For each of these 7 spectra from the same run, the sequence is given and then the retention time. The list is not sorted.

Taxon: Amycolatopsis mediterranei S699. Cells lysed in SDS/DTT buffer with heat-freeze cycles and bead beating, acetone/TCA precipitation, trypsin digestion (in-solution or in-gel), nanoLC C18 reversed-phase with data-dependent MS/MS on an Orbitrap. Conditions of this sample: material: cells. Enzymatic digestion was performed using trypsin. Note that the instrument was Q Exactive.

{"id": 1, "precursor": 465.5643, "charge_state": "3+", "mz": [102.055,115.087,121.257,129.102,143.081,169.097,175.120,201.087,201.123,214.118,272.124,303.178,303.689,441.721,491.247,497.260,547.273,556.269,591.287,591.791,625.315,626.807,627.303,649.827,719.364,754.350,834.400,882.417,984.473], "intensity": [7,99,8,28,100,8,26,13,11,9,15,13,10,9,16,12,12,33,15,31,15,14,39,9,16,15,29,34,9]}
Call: AAAAEVQEQH(+57.02)QR (90%)
Interpreted peaks: 175.120 is y1, 303.178 is y2, 497.260 is y3, 625.315 is y4, 754.350 is y5, 882.417 is y6, 491.247 is y7^2+, 591.287 is y9^2+, 626.807 is y10^2+, 143.081 is b2, 214.118 is b3, 115.087 is a2, 201.087 is AE internal, 272.124 is AAE internal, 102.055 is Imm-E
Retention time: 26.1 min

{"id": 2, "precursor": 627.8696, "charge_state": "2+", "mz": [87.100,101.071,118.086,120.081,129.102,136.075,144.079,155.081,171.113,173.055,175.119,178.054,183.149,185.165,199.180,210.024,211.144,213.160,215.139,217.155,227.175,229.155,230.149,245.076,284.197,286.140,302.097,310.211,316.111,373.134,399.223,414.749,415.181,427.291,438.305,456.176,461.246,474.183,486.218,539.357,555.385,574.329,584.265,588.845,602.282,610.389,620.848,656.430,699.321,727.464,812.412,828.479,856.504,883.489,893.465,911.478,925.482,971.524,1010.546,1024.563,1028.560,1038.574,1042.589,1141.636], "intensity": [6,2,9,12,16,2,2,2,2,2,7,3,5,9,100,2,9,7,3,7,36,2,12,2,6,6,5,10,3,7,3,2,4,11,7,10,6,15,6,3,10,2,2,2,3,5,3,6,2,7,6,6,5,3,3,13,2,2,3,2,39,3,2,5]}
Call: ILGDEATKPLVV (99%)
Interpreted peaks: 118.086 is y1, 217.155 is y2, 427.291 is y4, 555.385 is y5, 656.430 is y6, 727.464 is y7, 856.504 is y8, 971.524 is y9, 1028.560 is y10, 1141.636 is y11, 227.175 is b2, 284.197 is b3, 399.223 is b4, 925.482 is b9, 1038.574 is b10, 1010.546 is y10-H2O, 199.180 is a2, 171.113 is LG internal, 173.055 is GD internal, 183.149 is PL-CO internal, 185.165 is LV-CO internal, 211.144 is PL internal, 213.160 is LV internal, 230.149 is TK internal, 245.076 is DE internal, 286.140 is LGD internal, 302.097 is GDE internal, 310.211 is PLV internal, 316.111 is DEA internal, 373.134 is GDEA internal, 415.181 is LGDE internal, 438.305 is KPLV internal
Retention time: 51.7 min

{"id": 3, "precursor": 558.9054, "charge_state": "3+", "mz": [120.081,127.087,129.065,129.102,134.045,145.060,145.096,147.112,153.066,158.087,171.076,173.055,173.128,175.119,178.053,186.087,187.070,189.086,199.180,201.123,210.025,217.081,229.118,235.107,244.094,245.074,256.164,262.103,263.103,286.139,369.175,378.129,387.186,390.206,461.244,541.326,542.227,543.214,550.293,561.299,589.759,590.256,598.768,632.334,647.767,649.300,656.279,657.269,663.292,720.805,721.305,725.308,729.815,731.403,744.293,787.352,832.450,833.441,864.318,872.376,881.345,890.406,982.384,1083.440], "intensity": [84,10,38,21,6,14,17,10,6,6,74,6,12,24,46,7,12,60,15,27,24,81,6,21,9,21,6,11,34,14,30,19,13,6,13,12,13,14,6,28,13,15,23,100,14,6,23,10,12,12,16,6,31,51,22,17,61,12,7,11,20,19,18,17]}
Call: TDFDLTTHSNHSGQD (99%)
Interpreted peaks: 134.045 is y1, 262.103 is y2, 543.214 is y5, 744.293 is y7, 881.345 is y8, 982.384 is y9, 1083.440 is y10, 542.227 is y10^2+, 598.768 is y11^2+, 656.279 is y12^2+, 729.815 is y13^2+, 217.081 is b2, 244.094 is y2-H2O, 245.074 is y2-NH3, 263.103 is y5-H2O^2+, 864.318 is y8-NH3, 589.759 is y11-H2O^2+, 590.256 is y11-NH3^2+, 647.767 is y12-NH3^2+, 720.805 is y13-H2O^2+, 721.305 is y13-NH3^2+, 189.086 is a2, 145.060 is SG internal, 186.087 is GQ internal, 201.123 is DL-CO internal, 229.118 is DL internal, 378.129 is DFD internal, 120.081 is Imm-F
Retention time: 36.2 min

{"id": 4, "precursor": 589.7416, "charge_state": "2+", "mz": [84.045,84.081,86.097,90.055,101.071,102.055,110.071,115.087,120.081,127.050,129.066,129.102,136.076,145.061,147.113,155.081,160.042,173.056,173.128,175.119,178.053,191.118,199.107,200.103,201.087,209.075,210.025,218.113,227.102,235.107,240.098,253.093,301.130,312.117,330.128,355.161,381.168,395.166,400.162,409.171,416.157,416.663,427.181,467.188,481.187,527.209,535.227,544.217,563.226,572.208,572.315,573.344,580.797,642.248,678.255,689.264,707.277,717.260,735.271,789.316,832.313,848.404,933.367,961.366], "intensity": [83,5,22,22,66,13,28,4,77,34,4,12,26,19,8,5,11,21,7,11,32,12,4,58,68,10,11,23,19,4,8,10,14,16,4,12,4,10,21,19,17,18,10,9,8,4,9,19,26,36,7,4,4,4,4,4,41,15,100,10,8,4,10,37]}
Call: GDFDHYPEQA (99%)
Interpreted peaks: 90.055 is y1, 218.113 is y2, 173.056 is b2, 572.208 is b5, 735.271 is b6, 416.663 is b7^2+, 961.366 is b8, 481.187 is b8^2+, 200.103 is y2-H2O, 201.087 is y2-NH3, 330.128 is y3-NH3, 427.181 is y4-NH3, 717.260 is b6-H2O, 145.061 is a2, 544.217 is a5, 707.277 is a6, 933.367 is a8, 199.107 is PE-CO internal, 227.102 is PE internal, 253.093 is DH internal, 301.130 is HY internal, 355.161 is PEQ internal, 400.162 is FDH internal, 416.157 is DHY internal, 563.226 is FDHY internal, 84.045 is Imm-E-H2O, 101.071 is Imm-Q, 102.055 is Imm-E, 110.071 is Imm-H, 120.081 is Imm-F, 136.076 is Imm-Y
Retention time: 33.4 min

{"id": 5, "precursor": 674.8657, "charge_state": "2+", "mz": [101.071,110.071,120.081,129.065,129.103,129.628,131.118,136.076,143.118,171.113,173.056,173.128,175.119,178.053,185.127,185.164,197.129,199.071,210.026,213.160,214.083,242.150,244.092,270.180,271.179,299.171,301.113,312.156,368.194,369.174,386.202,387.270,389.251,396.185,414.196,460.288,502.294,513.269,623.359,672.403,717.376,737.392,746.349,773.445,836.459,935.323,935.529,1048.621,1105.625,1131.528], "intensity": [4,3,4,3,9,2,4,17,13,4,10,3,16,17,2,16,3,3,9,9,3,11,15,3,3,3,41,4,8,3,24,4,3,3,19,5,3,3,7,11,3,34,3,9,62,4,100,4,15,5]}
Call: DGAGIVVNYATIR (99%)
Interpreted peaks: 175.119 is y1, 389.251 is y3, 460.288 is y4, 623.359 is y5, 737.392 is y6, 836.459 is y7, 935.529 is y8, 1048.621 is y9, 1105.625 is y10, 173.056 is b2, 244.092 is b3, 301.113 is b4, 414.196 is b5, 513.269 is b6, 271.179 is y2-NH3, 396.185 is b5-H2O, 386.202 is a5, 101.071 is GA-CO internal, 129.065 is GA internal, 143.118 is GI-CO internal, 171.113 is GI internal, 185.164 is IV-CO internal, 213.160 is IV internal, 242.150 is AGI internal, 270.180 is GIV internal, 299.171 is GAGI internal, 136.076 is Imm-Y
Retention time: 51.0 min

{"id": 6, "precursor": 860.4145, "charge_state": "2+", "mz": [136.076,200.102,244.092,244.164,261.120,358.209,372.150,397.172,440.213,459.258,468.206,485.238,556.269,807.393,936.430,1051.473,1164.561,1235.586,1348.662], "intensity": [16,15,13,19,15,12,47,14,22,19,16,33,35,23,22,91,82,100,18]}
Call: N(+0.98)GAQLAIDEYNATNPK (95%)
Interpreted peaks: 244.164 is y2, 358.209 is y3, 459.258 is y4, 807.393 is y7, 936.430 is y8, 1051.473 is y9, 1164.561 is y10, 1235.586 is y11, 1348.662 is y12, 244.092 is b3, 372.150 is b4, 485.238 is b5, 556.269 is b6, 468.206 is b5-NH3, 200.102 is AQ internal, 136.076 is Imm-Y
Retention time: 43.0 min

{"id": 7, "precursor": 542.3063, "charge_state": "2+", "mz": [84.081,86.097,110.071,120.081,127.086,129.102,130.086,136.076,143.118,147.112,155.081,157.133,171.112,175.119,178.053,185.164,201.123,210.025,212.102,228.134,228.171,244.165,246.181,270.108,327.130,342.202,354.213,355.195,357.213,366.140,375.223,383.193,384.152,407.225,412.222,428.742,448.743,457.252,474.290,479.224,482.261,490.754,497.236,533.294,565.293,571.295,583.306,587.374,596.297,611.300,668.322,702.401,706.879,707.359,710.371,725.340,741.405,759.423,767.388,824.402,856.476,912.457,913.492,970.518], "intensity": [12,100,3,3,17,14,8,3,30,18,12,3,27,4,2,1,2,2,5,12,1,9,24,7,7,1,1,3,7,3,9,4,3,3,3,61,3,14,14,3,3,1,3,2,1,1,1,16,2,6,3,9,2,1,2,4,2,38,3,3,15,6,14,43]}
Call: LGGPGDIVEVK (99%)
Interpreted peaks: 147.112 is y1, 246.181 is y2, 375.223 is y3, 474.290 is y4, 587.374 is y5, 702.401 is y6, 759.423 is y7, 856.476 is y8, 428.742 is y8^2+, 913.492 is y9, 457.252 is y9^2+, 970.518 is y10, 171.112 is b2, 228.134 is b3, 497.236 is b6, 129.102 is y1-H2O, 130.086 is y1-NH3, 228.171 is y2-H2O, 357.213 is y3-H2O, 741.405 is y7-H2O, 448.743 is y9-NH3^2+, 479.224 is b6-H2O, 143.118 is a2, 533.294 is precursor-H2O^2+, 127.086 is GP-CO internal, 155.081 is GP internal, 212.102 is GGP internal, 270.108 is PGD internal, 327.130 is GPGD internal, 342.202 is IVE internal, 383.193 is PGDI internal, 482.261 is PGDIV internal, 611.300 is PGDIVE internal, 84.081 is Imm-K-NH3, 86.097 is Imm-L/I
Retention time: 44.2 min